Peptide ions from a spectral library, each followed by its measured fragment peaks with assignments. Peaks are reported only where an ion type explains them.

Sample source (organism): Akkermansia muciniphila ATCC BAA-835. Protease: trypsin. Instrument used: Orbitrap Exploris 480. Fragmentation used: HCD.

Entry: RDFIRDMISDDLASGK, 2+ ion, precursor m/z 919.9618
120.081, 9.6% "imm(F)"
129.102, 40.2% "y(1)-H2O"
147.113, 7.5% "y(1)"
204.135, 8.2% "y(2)"
272.136, 16.7% "b(2)"
291.166, 9.4% "y(3)"
475.289, 17.2% "y(5)"
590.313, 21.8% "y(6)"
625.304, 18.8% "b(10)^2"
682.817, 41.7% "b(11)^2"
803.415, 15.1% "b(6)"
905.469, 14.4% "y(9)"
910.956, 47.3% "p-H2O^2"
911.454, 100.0% "p-NH3^2"
1036.499, 20.9% "y(10)"
1249.604, 11.5% "b(10)"
1364.631, 7.5% "b(11)"
1567.764, 7.7% "y(14)"
ID confidence: 0.99

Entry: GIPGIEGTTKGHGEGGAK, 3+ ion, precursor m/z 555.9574
110.071, 2.0% "imm(H)"
127.087, 1.4% "int. PG-CO"
129.102, 8.8% "y(1)-H2O"
130.086, 1.7% "y(1)-NH3"
143.118, 24.3% "a(2)"
147.113, 2.9% "y(1)"
155.082, 10.9% "int. PG"
171.113, 4.7% "b(2)"
218.150, 1.0% "y(2)"
240.169, 1.7% "a(3)"
268.166, 4.8% "b(3)"
328.162, 1.8% "y(7)^2"
332.193, 3.3% "y(4)"
356.672, 2.9% "y(8)^2"
397.208, 4.9% "int. PGIE"
420.719, 1.1% "y(9)^2"
471.245, 1.6% "y(10)^2"
499.255, 100.0% "y(16)^3"
518.257, 5.5% "y(6)"
541.272, 1.9% "y(12)-H2O^2"
550.278, 11.2% "y(12)^2"
605.794, 5.9% "y(13)-H2O^2"
614.800, 17.6% "y(13)^2"
655.314, 3.5% "y(7)"
662.342, 1.2% "y(14)-H2O^2"
671.341, 10.3% "y(14)^2"
690.848, 3.7% "y(15)-H2O^2"
699.852, 30.7% "y(15)^2"
712.338, 9.7% "y(8)"
739.376, 4.2% "y(16)-H2O^2"
748.379, 38.7% "y(16)^2"
840.427, 2.4% "y(9)"
941.484, 2.3% "y(10)"
1099.547, 3.5% "y(12)"
1228.582, 1.9% "y(13)"
ID confidence: 0.99

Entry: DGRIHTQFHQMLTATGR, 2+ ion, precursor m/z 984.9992
110.071, 2.0% "imm(H)"
112.087, 1.9% "imm(R-NH3)"
157.108, 2.2% "y(1)-H2O"
175.119, 15.5% "y(1)"
312.129, 2.6% "b(3)-NH3"
329.156, 8.2% "b(3)"
333.187, 1.9% "y(3)"
404.225, 3.3% "y(4)"
442.241, 3.3% "b(4)"
505.273, 3.2% "y(5)"
562.278, 2.5% "b(5)-NH3"
579.298, 2.5% "b(5)"
610.795, 3.6% "b(10)^2"
676.320, 3.3% "b(11)^2"
732.869, 2.3% "b(12)^2"
733.373, 3.1% "b(12)^2 isotope"
749.392, 2.9% "y(7)"
764.376, 4.2% "y(13)^2"
774.880, 2.2% "b(13)-NH3^2"
783.383, 2.3% "b(13)^2"
808.412, 1.9% "b(7)"
818.901, 1.9% "b(14)^2"
860.425, 3.2% "y(8)-NH3"
877.459, 3.1% "y(8)"
897.951, 1.8% "b(16)^2"
898.448, 2.3% "b(16)^2 isotope"
918.488, 2.7% "y(16)-H2O^2"
918.968, 6.3% "y(16)-NH3^2"
927.482, 79.3% "y(16)^2"
927.983, 100.0% "y(16)^2 isotope"
975.992, 27.3% "p-H2O^2"
976.486, 93.6% "p-NH3^2"
1014.511, 5.6% "y(9)"
1092.545, 2.1% "b(9)"
1161.587, 4.5% "y(10)"
1289.629, 2.1% "y(11)"
1390.696, 4.1% "y(12)"
1527.767, 2.8% "y(13)"
1640.832, 2.0% "y(14)"
1641.835, 3.2% "y(14) isotope"
ID confidence: 0.99

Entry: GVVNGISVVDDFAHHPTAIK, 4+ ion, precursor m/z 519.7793
110.071, 23.1% "imm(H)"
120.081, 22.6% "imm(F)"
129.102, 100.0% "a(2)"
130.087, 6.2% "y(1)-NH3"
143.118, 10.4% "int. GI-CO"
147.113, 10.5% "y(1)"
157.097, 19.2% "b(2)"
159.113, 13.8% "int. SV-CO"
171.113, 11.0% "int. GI"
172.072, 13.2% "int. NG"
173.129, 12.4% "int. IS-CO"
186.124, 4.1% "int. VN-CO"
187.108, 10.3% "int. SV"
201.123, 6.7% "int. IS"
214.119, 8.1% "int. VN"
256.167, 3.9% "b(3)"
260.198, 6.4% "y(2)"
271.141, 12.2% "int. VNG"
285.157, 9.5% "int. NGI"
402.229, 5.1% "y(7)^2"
437.750, 3.7% "y(8)^2"
511.281, 9.1% "y(9)^2"
529.336, 23.1% "y(5)"
568.795, 11.9% "y(10)^2"
617.303, 4.4% "y(11)-H2O^2"
626.310, 30.8% "y(11)^2"
648.381, 4.3% "y(6)-H2O"
666.395, 13.8% "y(6)"
675.845, 35.9% "y(12)^2"
759.888, 4.1% "y(14)-H2O^2"
768.896, 42.7% "y(14)^2"
803.453, 10.1% "y(7)"
807.473, 7.3% "b(9)-H2O"
825.436, 3.4% "y(15)^2"
853.953, 6.5% "y(16)^2"
874.493, 8.0% "y(8)"
1136.586, 3.8% "y(10)"
1251.606, 10.0% "y(11)"
1350.689, 5.6% "y(12)"
ID confidence: 0.99

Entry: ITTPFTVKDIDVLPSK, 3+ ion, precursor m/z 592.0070
120.081, 10.7% "imm(F)"
129.102, 23.8% "y(1)-H2O"
130.086, 7.7% "y(1)-NH3"
147.113, 12.7% "y(1)"
157.097, 3.6% "y(3)-H2O^2"
171.113, 4.6% "int. TP-CO"
185.092, 8.8% "int. PS"
187.144, 35.0% "a(2)"
197.128, 27.7% "b(2)-H2O"
199.108, 5.2% "int. TP"
201.124, 3.4% "int. TV"
203.103, 5.7% "int. TT"
215.139, 20.3% "b(2)"
217.134, 9.3% "int. PF-CO"
234.145, 10.5% "y(2)"
244.131, 2.0% "int. KD"
245.128, 7.8% "int. PF"
298.177, 14.8% "b(3)-H2O"
313.187, 7.8% "y(3)-H2O"
328.163, 5.9% "int. TPF-H2O"
331.198, 100.0% "y(3)"
346.177, 11.3% "int. TPF"
443.216, 2.8% "int. DIDV"
444.283, 14.4% "y(4)"
445.246, 2.8% "int. PFTV"
447.226, 3.3% "int. TTPF"
486.945, 12.5% "y(13)^3"
507.790, 4.4% "y(9)^2"
520.627, 3.2% "y(14)^3"
542.304, 12.0% "b(5)-H2O"
543.352, 12.9% "y(5)"
557.335, 4.1% "y(10)^2"
607.852, 14.9% "y(11)^2"
658.377, 12.3% "y(6)"
672.380, 4.4% "y(12)-H2O^2"
681.389, 12.5% "y(12)^2"
688.371, 3.8% "int. PFTVKD"
720.908, 7.9% "y(13)-H2O^2"
729.914, 70.9% "y(13)^2"
780.439, 41.8% "y(14)^2"
821.959, 2.2% "y(15)-H2O^2"
830.961, 26.7% "y(15)^2"
886.490, 15.0% "y(8)"
1003.557, 2.6% "b(9)"
1014.583, 18.4% "y(9)"
1113.651, 9.5% "y(10)"
1214.702, 8.5% "y(11)"
ID confidence: 0.99